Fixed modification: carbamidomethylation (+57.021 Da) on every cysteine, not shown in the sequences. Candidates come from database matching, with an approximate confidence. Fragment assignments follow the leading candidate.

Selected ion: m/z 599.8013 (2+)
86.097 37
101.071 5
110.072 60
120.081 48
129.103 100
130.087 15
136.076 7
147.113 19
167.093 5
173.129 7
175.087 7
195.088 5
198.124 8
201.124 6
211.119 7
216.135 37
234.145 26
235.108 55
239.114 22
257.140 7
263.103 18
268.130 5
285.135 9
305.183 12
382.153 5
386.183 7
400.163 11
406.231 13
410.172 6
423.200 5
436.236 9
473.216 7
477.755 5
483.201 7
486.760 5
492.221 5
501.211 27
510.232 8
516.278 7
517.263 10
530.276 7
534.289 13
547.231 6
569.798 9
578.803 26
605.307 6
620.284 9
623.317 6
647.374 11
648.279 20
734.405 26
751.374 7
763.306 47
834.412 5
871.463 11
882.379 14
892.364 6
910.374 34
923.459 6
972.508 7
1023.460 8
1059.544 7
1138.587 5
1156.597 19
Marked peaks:
- 147.113: y1 +K
- 234.145: y2 +S
- 305.183: y3 +A
- 406.231: y4 +T
- 534.289: y5 +Q
- 647.374: y6 +I
- 734.405: y7 +S
- 871.463: y8 +H
- 436.236: y8++
- 972.508: y9 +T
- 486.760: y9++
- 1059.544: y10 +S
- 530.276: y10++
- 129.103: y1-H2O
- 130.087: y1-NH3
- 216.135: y2-H2O
- 516.278: y5-H2O
- 517.263: y5-NH3
- 477.755: y9-H2O++
- 86.097: imm. L/I
- 101.071: imm. Q
- 110.072: imm. H
Likeliest peptide: [Acetyl]-PSTHSIQTASK
Confidence in the match: 90%
Alternatives: none
Formula: C50H83N15O19; Theoretical neutral mass: 1197.5990 Da; Error: -9.1 ppm; Observed mass: 1197.588 Da

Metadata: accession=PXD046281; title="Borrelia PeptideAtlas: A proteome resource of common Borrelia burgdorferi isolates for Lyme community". Species sampled: Borreliella burgdorferi. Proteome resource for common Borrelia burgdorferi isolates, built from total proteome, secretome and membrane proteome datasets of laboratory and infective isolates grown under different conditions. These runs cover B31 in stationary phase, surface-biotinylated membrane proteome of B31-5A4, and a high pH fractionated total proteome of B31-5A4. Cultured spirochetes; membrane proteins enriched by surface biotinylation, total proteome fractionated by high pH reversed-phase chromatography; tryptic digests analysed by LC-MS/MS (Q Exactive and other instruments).